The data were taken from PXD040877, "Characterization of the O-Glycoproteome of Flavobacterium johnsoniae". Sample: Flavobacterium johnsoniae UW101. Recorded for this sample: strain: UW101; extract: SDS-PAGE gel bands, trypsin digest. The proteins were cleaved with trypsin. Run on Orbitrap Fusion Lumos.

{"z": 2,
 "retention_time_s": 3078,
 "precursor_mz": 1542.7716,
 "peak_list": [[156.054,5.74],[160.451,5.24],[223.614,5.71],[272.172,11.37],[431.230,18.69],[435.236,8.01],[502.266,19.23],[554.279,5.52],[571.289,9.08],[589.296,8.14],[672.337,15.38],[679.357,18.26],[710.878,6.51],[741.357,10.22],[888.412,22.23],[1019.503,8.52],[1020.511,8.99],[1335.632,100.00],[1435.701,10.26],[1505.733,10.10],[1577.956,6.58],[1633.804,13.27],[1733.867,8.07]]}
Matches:
1. (+26)-IYQASTSELYGLVQAVPQSENTPFYPR | 40%
Marked peaks:
272.17  y(2)
431.23  b(3)
435.24  y(3)
502.27  b(4)
571.29  b(5)-H2O
589.30  b(5)
672.34  b(6)-H2O
679.36  y(5)
888.41  b(8)-H2O
1019.50  b(9)
1020.51  b(9) isotope
1335.63  y(11)
1505.73  y(13)
1633.80  y(14)